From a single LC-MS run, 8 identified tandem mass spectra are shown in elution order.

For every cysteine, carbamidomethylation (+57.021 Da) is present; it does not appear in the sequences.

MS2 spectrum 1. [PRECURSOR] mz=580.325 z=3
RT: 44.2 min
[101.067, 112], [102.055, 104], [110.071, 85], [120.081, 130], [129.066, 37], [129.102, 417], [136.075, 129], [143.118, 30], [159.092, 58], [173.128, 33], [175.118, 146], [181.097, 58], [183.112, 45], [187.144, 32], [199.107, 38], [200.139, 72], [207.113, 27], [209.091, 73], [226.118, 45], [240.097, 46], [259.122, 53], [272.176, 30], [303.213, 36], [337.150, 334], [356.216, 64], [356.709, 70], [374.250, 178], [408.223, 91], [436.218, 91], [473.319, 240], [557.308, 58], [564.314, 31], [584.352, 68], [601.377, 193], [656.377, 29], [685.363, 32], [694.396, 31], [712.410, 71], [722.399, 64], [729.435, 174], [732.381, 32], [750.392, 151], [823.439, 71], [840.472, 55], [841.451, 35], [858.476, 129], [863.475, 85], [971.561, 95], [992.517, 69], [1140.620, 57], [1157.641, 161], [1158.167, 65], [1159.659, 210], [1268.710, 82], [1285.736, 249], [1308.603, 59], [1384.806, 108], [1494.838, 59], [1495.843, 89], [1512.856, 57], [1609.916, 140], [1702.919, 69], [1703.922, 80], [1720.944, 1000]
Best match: EPQVKWLEQQVAKR
Conf.: near certain, 99%
Share of listed intensity explained: 53%
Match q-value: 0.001
Annotation:
[101.067, 112] <n/a>, [102.055, 104] <a1>, [110.071, 85] <n/a>, [120.081, 130] <n/a>, [129.066, 37] <n/a>, [129.102, 417] <n/a>, [136.075, 129] <n/a>, [143.118, 30] <n/a>, [159.092, 58] <imm W>, [173.128, 33] <n/a>, [175.118, 146] <y1>, [181.097, 58] <n/a>, [183.112, 45] <n/a>, [187.144, 32] <n/a>, [199.107, 38] <a2>, [200.139, 72] <int AK>, [207.113, 27] <n/a>, [209.091, 73] <b2-H2O>, [226.118, 45] <int PQ>, [240.097, 46] <n/a>, [259.122, 53] <n/a>, [272.176, 30] <n/a>, [303.213, 36] <y2>, [337.150, 334] <b3-H2O>, [356.216, 64] <n/a>, [356.709, 70] <y6-NH3^2>, [374.250, 178] <y3>, [408.223, 91] <n/a>, [436.218, 91] <b4-H2O>, [473.319, 240] <y4>, [557.308, 58] <int KWLE>, [564.314, 31] <b5-H2O>, [584.352, 68] <y5-NH3>, [601.377, 193] <y5>, [656.377, 29] <n/a>, [685.363, 32] <n/a>, [694.396, 31] <n/a>, [712.410, 71] <y6-NH3>, [722.399, 64] <n/a>, [729.435, 174] <y6>, [732.381, 32] <n/a>, [750.392, 151] <b6-H2O>, [823.439, 71] <n/a>, [840.472, 55] <y7-H2O>, [841.451, 35] <y7-NH3>, [858.476, 129] <y7>, [863.475, 85] <b7-H2O>, [971.561, 95] <y8>, [992.517, 69] <b8-H2O>, [1140.620, 57] <y9-NH3>, [1157.641, 161] <y9>, [1158.167, 65] <n/a>, [1159.659, 210] <n/a>, [1268.710, 82] <y10-NH3>, [1285.736, 249] <y10>, [1308.603, 59] <n/a>, [1384.806, 108] <y11>, [1494.838, 59] <n/a>, [1495.843, 89] <y12-NH3>, [1512.856, 57] <y12>, [1609.916, 140] <y13>, [1702.919, 69] <n/a>, [1703.922, 80] <n/a>, [1720.944, 1000] <n/a>

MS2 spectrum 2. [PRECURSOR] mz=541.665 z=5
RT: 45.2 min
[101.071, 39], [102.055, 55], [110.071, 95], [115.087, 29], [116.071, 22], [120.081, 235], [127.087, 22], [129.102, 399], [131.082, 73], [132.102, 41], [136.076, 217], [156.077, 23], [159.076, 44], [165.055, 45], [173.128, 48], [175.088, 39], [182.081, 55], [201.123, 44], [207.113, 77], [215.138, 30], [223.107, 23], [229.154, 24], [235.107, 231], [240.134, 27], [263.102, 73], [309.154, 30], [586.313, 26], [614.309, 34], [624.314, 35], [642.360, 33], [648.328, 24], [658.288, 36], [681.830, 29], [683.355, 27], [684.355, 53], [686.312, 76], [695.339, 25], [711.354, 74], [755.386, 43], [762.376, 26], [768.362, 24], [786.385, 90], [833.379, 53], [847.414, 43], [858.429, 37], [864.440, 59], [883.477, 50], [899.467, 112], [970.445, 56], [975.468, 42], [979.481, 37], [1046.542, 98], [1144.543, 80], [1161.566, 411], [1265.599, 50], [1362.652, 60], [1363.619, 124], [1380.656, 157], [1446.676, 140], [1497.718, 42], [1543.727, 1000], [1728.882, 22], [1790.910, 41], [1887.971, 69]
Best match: DFLKNHKYDPGQKYHFGKFGDY
Conf.: near certain, 99%
Share of listed intensity explained: 56%
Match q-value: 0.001
Annotation:
[101.071, 39] <imm Q>, [102.055, 55] <n/a>, [110.071, 95] <imm H>, [115.087, 29] <n/a>, [116.071, 22] <n/a>, [120.081, 235] <imm F>, [127.087, 22] <n/a>, [129.102, 399] <n/a>, [131.082, 73] <n/a>, [132.102, 41] <n/a>, [136.076, 217] <imm Y>, [156.077, 23] <n/a>, [159.076, 44] <n/a>, [165.055, 45] <n/a>, [173.128, 48] <n/a>, [175.088, 39] <n/a>, [182.081, 55] <y1>, [201.123, 44] <n/a>, [207.113, 77] <n/a>, [215.138, 30] <n/a>, [223.107, 23] <n/a>, [229.154, 24] <n/a>, [235.107, 231] <a2>, [240.134, 27] <n/a>, [263.102, 73] <b2>, [309.154, 30] <n/a>, [586.313, 26] <n/a>, [614.309, 34] <n/a>, [624.314, 35] <n/a>, [642.360, 33] <n/a>, [648.328, 24] <n/a>, [658.288, 36] <n/a>, [681.830, 29] <n/a>, [683.355, 27] <n/a>, [684.355, 53] <n/a>, [686.312, 76] <y6>, [695.339, 25] <y11^2>, [711.354, 74] <int PGQKYH>, [755.386, 43] <b6>, [762.376, 26] <n/a>, [768.362, 24] <n/a>, [786.385, 90] <n/a>, [833.379, 53] <y7>, [847.414, 43] <n/a>, [858.429, 37] <n/a>, [864.440, 59] <n/a>, [883.477, 50] <b7>, [899.467, 112] <n/a>, [970.445, 56] <y8>, [975.468, 42] <y16^2>, [979.481, 37] <n/a>, [1046.542, 98] <b8>, [1144.543, 80] <b9-NH3>, [1161.566, 411] <b9>, [1265.599, 50] <n/a>, [1362.652, 60] <n/a>, [1363.619, 124] <n/a>, [1380.656, 157] <n/a>, [1446.676, 140] <y12>, [1497.718, 42] <n/a>, [1543.727, 1000] <y13>, [1728.882, 22] <n/a>, [1790.910, 41] <n/a>, [1887.971, 69] <n/a>

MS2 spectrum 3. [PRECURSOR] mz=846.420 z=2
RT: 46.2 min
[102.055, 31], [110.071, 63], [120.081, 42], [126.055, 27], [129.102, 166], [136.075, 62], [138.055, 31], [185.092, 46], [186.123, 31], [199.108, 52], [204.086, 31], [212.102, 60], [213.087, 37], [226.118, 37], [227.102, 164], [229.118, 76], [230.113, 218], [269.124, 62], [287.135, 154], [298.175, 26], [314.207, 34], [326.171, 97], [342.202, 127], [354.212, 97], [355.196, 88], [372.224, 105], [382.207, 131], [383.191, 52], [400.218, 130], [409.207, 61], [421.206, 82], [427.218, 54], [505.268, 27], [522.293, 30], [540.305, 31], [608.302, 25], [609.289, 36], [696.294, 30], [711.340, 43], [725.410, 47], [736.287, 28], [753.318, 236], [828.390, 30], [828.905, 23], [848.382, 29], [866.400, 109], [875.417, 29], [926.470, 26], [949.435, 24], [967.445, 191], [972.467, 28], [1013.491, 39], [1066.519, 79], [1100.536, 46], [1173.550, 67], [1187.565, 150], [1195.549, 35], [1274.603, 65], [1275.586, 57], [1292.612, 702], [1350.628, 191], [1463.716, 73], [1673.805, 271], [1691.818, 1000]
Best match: [Acetyl]-SVLYSSSSKQFSSSR
Conf.: very likely, 90%
Share of listed intensity explained: 31%
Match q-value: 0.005
Annotation:
[102.055, 31] <a1>, [110.071, 63] <n/a>, [120.081, 42] <imm F>, [126.055, 27] <n/a>, [129.102, 166] <n/a>, [136.075, 62] <imm Y>, [138.055, 31] <n/a>, [185.092, 46] <n/a>, [186.123, 31] <n/a>, [199.108, 52] <n/a>, [204.086, 31] <n/a>, [212.102, 60] <n/a>, [213.087, 37] <n/a>, [226.118, 37] <n/a>, [227.102, 164] <n/a>, [229.118, 76] <b2>, [230.113, 218] <n/a>, [269.124, 62] <n/a>, [287.135, 154] <n/a>, [298.175, 26] <n/a>, [314.207, 34] <a3>, [326.171, 97] <n/a>, [342.202, 127] <b3>, [354.212, 97] <n/a>, [355.196, 88] <n/a>, [372.224, 105] <n/a>, [382.207, 131] <n/a>, [383.191, 52] <n/a>, [400.218, 130] <n/a>, [409.207, 61] <n/a>, [421.206, 82] <n/a>, [427.218, 54] <n/a>, [505.268, 27] <b4>, [522.293, 30] <n/a>, [540.305, 31] <n/a>, [608.302, 25] <n/a>, [609.289, 36] <n/a>, [696.294, 30] <n/a>, [711.340, 43] <y6>, [725.410, 47] <n/a>, [736.287, 28] <n/a>, [753.318, 236] <n/a>, [828.390, 30] <n/a>, [828.905, 23] <n/a>, [848.382, 29] <n/a>, [866.400, 109] <n/a>, [875.417, 29] <n/a>, [926.470, 26] <y8>, [949.435, 24] <n/a>, [967.445, 191] <n/a>, [972.467, 28] <n/a>, [1013.491, 39] <y9>, [1066.519, 79] <n/a>, [1100.536, 46] <y10>, [1173.550, 67] <n/a>, [1187.565, 150] <y11>, [1195.549, 35] <n/a>, [1274.603, 65] <n/a>, [1275.586, 57] <n/a>, [1292.612, 702] <n/a>, [1350.628, 191] <y12>, [1463.716, 73] <y13>, [1673.805, 271] <n/a>, [1691.818, 1000] <p>
Looks chimeric with: QTGLPEVTIGKCSSNT [z=2] - 230.113 b2; 287.135 b3; 400.218 b4; 696.294 y6; 753.318 y7; 866.400 y8; 967.445 y9; 1066.519 y10; 1292.612 y12

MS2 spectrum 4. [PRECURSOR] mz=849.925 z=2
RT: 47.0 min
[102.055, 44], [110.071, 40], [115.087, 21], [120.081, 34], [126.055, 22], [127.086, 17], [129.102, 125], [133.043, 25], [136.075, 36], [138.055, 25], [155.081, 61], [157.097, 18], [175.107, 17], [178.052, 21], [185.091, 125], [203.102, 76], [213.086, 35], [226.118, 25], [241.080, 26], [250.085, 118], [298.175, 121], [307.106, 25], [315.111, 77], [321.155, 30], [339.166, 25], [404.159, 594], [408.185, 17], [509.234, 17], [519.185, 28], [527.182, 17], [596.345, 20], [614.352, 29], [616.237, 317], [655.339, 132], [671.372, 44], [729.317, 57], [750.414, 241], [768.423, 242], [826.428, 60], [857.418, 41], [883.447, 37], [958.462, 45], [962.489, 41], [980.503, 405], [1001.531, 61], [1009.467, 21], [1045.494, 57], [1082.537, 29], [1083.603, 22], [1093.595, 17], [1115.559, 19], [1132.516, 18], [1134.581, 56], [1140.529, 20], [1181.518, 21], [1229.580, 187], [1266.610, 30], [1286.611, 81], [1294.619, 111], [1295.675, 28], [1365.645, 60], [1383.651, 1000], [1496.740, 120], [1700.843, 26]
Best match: TTIPGPSSTKIPDPGCA
Conf.: near certain, 99%
Share of listed intensity explained: 61%
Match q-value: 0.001
Annotation:
[102.055, 44] <n/a>, [110.071, 40] <n/a>, [115.087, 21] <n/a>, [120.081, 34] <n/a>, [126.055, 22] <n/a>, [127.086, 17] <int PG-CO>, [129.102, 125] <n/a>, [133.043, 25] <imm C(cam)>, [136.075, 36] <n/a>, [138.055, 25] <n/a>, [155.081, 61] <int PG>, [157.097, 18] <n/a>, [175.107, 17] <a2>, [178.052, 21] <n/a>, [185.091, 125] <b2-H2O>, [203.102, 76] <b2>, [213.086, 35] <int PD>, [226.118, 25] <n/a>, [241.080, 26] <n/a>, [250.085, 118] <y2>, [298.175, 121] <b3-H2O>, [307.106, 25] <y3>, [315.111, 77] <int PGC>, [321.155, 30] <n/a>, [339.166, 25] <int PGPS>, [404.159, 594] <y4>, [408.185, 17] <n/a>, [509.234, 17] <n/a>, [519.185, 28] <y5>, [527.182, 17] <n/a>, [596.345, 20] <n/a>, [614.352, 29] <int PSSTKI>, [616.237, 317] <y6>, [655.339, 132] <n/a>, [671.372, 44] <n/a>, [729.317, 57] <y7>, [750.414, 241] <n/a>, [768.423, 242] <n/a>, [826.428, 60] <n/a>, [857.418, 41] <y8>, [883.447, 37] <n/a>, [958.462, 45] <y9>, [962.489, 41] <n/a>, [980.503, 405] <n/a>, [1001.531, 61] <n/a>, [1009.467, 21] <n/a>, [1045.494, 57] <y10>, [1082.537, 29] <n/a>, [1083.603, 22] <b11>, [1093.595, 17] <n/a>, [1115.559, 19] <n/a>, [1132.516, 18] <n/a>, [1134.581, 56] <n/a>, [1140.529, 20] <n/a>, [1181.518, 21] <n/a>, [1229.580, 187] <y12>, [1266.610, 30] <n/a>, [1286.611, 81] <y13>, [1294.619, 111] <n/a>, [1295.675, 28] <b13>, [1365.645, 60] <y14-H2O>, [1383.651, 1000] <y14>, [1496.740, 120] <y15>, [1700.843, 26] <n/a>

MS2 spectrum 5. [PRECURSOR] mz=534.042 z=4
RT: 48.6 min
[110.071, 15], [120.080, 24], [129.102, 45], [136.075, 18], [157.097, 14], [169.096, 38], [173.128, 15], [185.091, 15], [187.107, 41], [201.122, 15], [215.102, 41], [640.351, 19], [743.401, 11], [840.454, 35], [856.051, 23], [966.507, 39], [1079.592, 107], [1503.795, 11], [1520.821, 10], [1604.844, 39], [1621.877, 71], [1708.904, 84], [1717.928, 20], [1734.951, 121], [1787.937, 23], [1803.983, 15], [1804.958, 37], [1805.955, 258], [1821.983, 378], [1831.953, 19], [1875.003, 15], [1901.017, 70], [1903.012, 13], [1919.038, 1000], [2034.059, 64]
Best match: VDPSLTVRADITGRYSNRL
Conf.: very likely, 90%
Share of listed intensity explained: 78%
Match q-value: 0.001
Annotation:
[110.071, 15] <n/a>, [120.080, 24] <n/a>, [129.102, 45] <n/a>, [136.075, 18] <imm Y>, [157.097, 14] <int PS-CO>, [169.096, 38] <n/a>, [173.128, 15] <int SL-CO>, [185.091, 15] <int PS>, [187.107, 41] <a2>, [201.122, 15] <int SL>, [215.102, 41] <b2>, [640.351, 19] <y17^3>, [743.401, 11] <n/a>, [840.454, 35] <n/a>, [856.051, 23] <n/a>, [966.507, 39] <y8>, [1079.592, 107] <y9>, [1503.795, 11] <y13-NH3>, [1520.821, 10] <y13>, [1604.844, 39] <y14-NH3>, [1621.877, 71] <y14>, [1708.904, 84] <n/a>, [1717.928, 20] <y15-NH3>, [1734.951, 121] <y15>, [1787.937, 23] <n/a>, [1803.983, 15] <y16-H2O>, [1804.958, 37] <y16-NH3>, [1805.955, 258] <n/a>, [1821.983, 378] <y16>, [1831.953, 19] <n/a>, [1875.003, 15] <n/a>, [1901.017, 70] <y17-H2O>, [1903.012, 13] <n/a>, [1919.038, 1000] <y17>, [2034.059, 64] <y18>

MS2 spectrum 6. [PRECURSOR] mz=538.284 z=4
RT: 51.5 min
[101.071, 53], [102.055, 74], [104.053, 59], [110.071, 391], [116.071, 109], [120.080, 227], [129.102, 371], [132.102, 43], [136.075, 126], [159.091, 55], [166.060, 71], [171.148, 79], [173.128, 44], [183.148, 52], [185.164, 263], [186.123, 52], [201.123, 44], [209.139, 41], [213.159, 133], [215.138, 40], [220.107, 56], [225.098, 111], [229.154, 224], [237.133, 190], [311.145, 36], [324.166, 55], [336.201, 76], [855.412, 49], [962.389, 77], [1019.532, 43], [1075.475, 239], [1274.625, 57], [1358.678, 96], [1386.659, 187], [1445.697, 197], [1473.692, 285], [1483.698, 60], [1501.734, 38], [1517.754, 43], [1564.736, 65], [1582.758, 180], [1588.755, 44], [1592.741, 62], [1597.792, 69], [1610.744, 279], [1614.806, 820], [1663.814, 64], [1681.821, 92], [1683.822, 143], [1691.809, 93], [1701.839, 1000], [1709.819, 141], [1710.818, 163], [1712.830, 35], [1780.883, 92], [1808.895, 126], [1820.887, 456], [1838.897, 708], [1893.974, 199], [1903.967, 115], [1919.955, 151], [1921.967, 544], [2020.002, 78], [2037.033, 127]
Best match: IVVHSPSRPWWERYQPI
Conf.: very likely, 90%
Share of listed intensity explained: 62%
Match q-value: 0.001
Annotation:
[101.071, 53] <imm Q>, [102.055, 74] <imm E>, [104.053, 59] <n/a>, [110.071, 391] <imm H>, [116.071, 109] <n/a>, [120.080, 227] <n/a>, [129.102, 371] <n/a>, [132.102, 43] <y1>, [136.075, 126] <imm Y>, [159.091, 55] <imm W>, [166.060, 71] <n/a>, [171.148, 79] <n/a>, [173.128, 44] <n/a>, [183.148, 52] <n/a>, [185.164, 263] <a2>, [186.123, 52] <n/a>, [201.123, 44] <n/a>, [209.139, 41] <int VH-CO>, [213.159, 133] <b2>, [215.138, 40] <n/a>, [220.107, 56] <n/a>, [225.098, 111] <int HS>, [229.154, 224] <y2>, [237.133, 190] <int VH>, [311.145, 36] <n/a>, [324.166, 55] <int VHS>, [336.201, 76] <int VVH>, [855.412, 49] <n/a>, [962.389, 77] <n/a>, [1019.532, 43] <n/a>, [1075.475, 239] <n/a>, [1274.625, 57] <y9>, [1358.678, 96] <n/a>, [1386.659, 187] <n/a>, [1445.697, 197] <n/a>, [1473.692, 285] <n/a>, [1483.698, 60] <n/a>, [1501.734, 38] <n/a>, [1517.754, 43] <y11>, [1564.736, 65] <n/a>, [1582.758, 180] <n/a>, [1588.755, 44] <n/a>, [1592.741, 62] <n/a>, [1597.792, 69] <y12-NH3>, [1610.744, 279] <n/a>, [1614.806, 820] <y12>, [1663.814, 64] <n/a>, [1681.821, 92] <n/a>, [1683.822, 143] <y13-H2O>, [1691.809, 93] <n/a>, [1701.839, 1000] <y13>, [1709.819, 141] <n/a>, [1710.818, 163] <n/a>, [1712.830, 35] <n/a>, [1780.883, 92] <n/a>, [1808.895, 126] <n/a>, [1820.887, 456] <y14-H2O>, [1838.897, 708] <y14>, [1893.974, 199] <a15>, [1903.967, 115] <b15-H2O>, [1919.955, 151] <y15-H2O>, [1921.967, 544] <b15>, [2020.002, 78] <y16-NH3>, [2037.033, 127] <y16>

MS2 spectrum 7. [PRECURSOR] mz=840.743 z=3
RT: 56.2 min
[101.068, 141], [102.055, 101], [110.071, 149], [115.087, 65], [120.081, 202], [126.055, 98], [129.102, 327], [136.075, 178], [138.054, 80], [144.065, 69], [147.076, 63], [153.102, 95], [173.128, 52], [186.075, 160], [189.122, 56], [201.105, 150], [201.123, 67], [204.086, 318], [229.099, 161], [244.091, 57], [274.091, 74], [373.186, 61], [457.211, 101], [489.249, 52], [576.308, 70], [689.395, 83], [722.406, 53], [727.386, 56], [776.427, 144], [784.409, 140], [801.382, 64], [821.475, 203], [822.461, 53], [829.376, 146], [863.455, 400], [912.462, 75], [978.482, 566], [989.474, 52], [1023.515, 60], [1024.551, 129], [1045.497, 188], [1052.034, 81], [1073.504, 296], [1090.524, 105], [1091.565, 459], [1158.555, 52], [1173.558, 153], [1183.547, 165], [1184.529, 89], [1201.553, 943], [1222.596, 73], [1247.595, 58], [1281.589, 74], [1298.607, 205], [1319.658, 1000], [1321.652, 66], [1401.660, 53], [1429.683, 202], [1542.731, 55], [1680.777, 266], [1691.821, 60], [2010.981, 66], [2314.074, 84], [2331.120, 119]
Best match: SSDQGPRTPFQPMLDSSIRSGSLG
Conf.: near certain, 99%
Share of listed intensity explained: 64%
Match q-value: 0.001
Annotation:
[101.068, 141] <n/a>, [102.055, 101] <n/a>, [110.071, 149] <n/a>, [115.087, 65] <n/a>, [120.081, 202] <imm F>, [126.055, 98] <n/a>, [129.102, 327] <n/a>, [136.075, 178] <n/a>, [138.054, 80] <n/a>, [144.065, 69] <n/a>, [147.076, 63] <a2>, [153.102, 95] <n/a>, [173.128, 52] <int SI-CO>, [186.075, 160] <n/a>, [189.122, 56] <y2>, [201.105, 150] <int PM-CO>, [201.123, 67] <int SI>, [204.086, 318] <n/a>, [229.099, 161] <int PM>, [244.091, 57] <int DQ>, [274.091, 74] <n/a>, [373.186, 61] <int PFQ>, [457.211, 101] <int PMLD>, [489.249, 52] <n/a>, [576.308, 70] <y6>, [689.395, 83] <y7>, [722.406, 53] <n/a>, [727.386, 56] <int PRTPFQ>, [776.427, 144] <y8>, [784.409, 140] <n/a>, [801.382, 64] <a8>, [821.475, 203] <n/a>, [822.461, 53] <n/a>, [829.376, 146] <b8>, [863.455, 400] <y9>, [912.462, 75] <n/a>, [978.482, 566] <y10>, [989.474, 52] <n/a>, [1023.515, 60] <y19^2>, [1024.551, 129] <n/a>, [1045.497, 188] <a10>, [1052.034, 81] <y20^2>, [1073.504, 296] <b10>, [1090.524, 105] <n/a>, [1091.565, 459] <y11>, [1158.555, 52] <n/a>, [1173.558, 153] <a11>, [1183.547, 165] <b11-H2O>, [1184.529, 89] <b11-NH3>, [1201.553, 943] <b11>, [1222.596, 73] <y12>, [1247.595, 58] <n/a>, [1281.589, 74] <b12-NH3>, [1298.607, 205] <b12>, [1319.658, 1000] <y13>, [1321.652, 66] <n/a>, [1401.660, 53] <n/a>, [1429.683, 202] <n/a>, [1542.731, 55] <b14>, [1680.777, 266] <n/a>, [1691.821, 60] <y16>, [2010.981, 66] <n/a>, [2314.074, 84] <b22-H2O>, [2331.120, 119] <n/a>

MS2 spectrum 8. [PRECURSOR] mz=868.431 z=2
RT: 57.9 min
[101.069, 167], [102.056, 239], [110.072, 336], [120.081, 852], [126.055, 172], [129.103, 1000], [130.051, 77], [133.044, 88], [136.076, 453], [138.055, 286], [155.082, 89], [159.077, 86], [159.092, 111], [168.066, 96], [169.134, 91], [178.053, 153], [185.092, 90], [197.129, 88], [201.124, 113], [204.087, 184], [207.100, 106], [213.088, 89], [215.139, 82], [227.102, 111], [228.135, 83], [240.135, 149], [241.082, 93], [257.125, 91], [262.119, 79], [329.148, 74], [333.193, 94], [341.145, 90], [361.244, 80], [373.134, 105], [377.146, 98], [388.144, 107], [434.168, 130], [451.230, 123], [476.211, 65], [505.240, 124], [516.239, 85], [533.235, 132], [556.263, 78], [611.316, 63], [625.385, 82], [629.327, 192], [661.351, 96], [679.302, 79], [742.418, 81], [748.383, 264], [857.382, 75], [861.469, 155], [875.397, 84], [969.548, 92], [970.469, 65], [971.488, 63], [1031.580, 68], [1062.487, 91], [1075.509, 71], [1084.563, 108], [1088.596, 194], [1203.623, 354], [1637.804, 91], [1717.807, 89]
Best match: GDFGGVDGGLLSGNEKIT
Conf.: near certain, 99%
Share of listed intensity explained: 37%
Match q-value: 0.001
Annotation:
[101.069, 167] <n/a>, [102.056, 239] <y1-H2O>, [110.072, 336] <n/a>, [120.081, 852] <imm F>, [126.055, 172] <n/a>, [129.103, 1000] <n/a>, [130.051, 77] <n/a>, [133.044, 88] <n/a>, [136.076, 453] <n/a>, [138.055, 286] <n/a>, [155.082, 89] <n/a>, [159.077, 86] <n/a>, [159.092, 111] <n/a>, [168.066, 96] <n/a>, [169.134, 91] <n/a>, [178.053, 153] <n/a>, [185.092, 90] <n/a>, [197.129, 88] <n/a>, [201.124, 113] <n/a>, [204.087, 184] <n/a>, [207.100, 106] <n/a>, [213.088, 89] <n/a>, [215.139, 82] <y2-H2O>, [227.102, 111] <n/a>, [228.135, 83] <int GGL>, [240.135, 149] <n/a>, [241.082, 93] <n/a>, [257.125, 91] <n/a>, [262.119, 79] <int FGG>, [329.148, 74] <int GGVD>, [333.193, 94] <n/a>, [341.145, 90] <n/a>, [361.244, 80] <y3>, [373.134, 105] <n/a>, [377.146, 98] <b4>, [388.144, 107] <int SGNE>, [434.168, 130] <b5>, [451.230, 123] <n/a>, [476.211, 65] <n/a>, [505.240, 124] <a6>, [516.239, 85] <n/a>, [533.235, 132] <b6>, [556.263, 78] <n/a>, [611.316, 63] <n/a>, [625.385, 82] <n/a>, [629.327, 192] <n/a>, [661.351, 96] <y6>, [679.302, 79] <n/a>, [742.418, 81] <n/a>, [748.383, 264] <y7>, [857.382, 75] <b10-H2O>, [861.469, 155] <y8>, [875.397, 84] <b10>, [969.548, 92] <n/a>, [970.469, 65] <b11-H2O>, [971.488, 63] <n/a>, [1031.580, 68] <y10>, [1062.487, 91] <n/a>, [1075.509, 71] <b12>, [1084.563, 108] <n/a>, [1088.596, 194] <y11>, [1203.623, 354] <y12>, [1637.804, 91] <n/a>, [1717.807, 89] <n/a>

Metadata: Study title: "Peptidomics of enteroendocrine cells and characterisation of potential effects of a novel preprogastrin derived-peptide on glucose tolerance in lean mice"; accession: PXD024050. The sample was taken from Mus musculus. FACS-sorted cells or tissue homogenised in 6 M guanidine HCl, 80% acetonitrile precipitation, HLB µElution SPE, reduction and alkylation; nano-flow LC-MS/MS on Q Exactive Plus, data-dependent acquisition, PEAKS identification. Enzyme: none (no digestion step).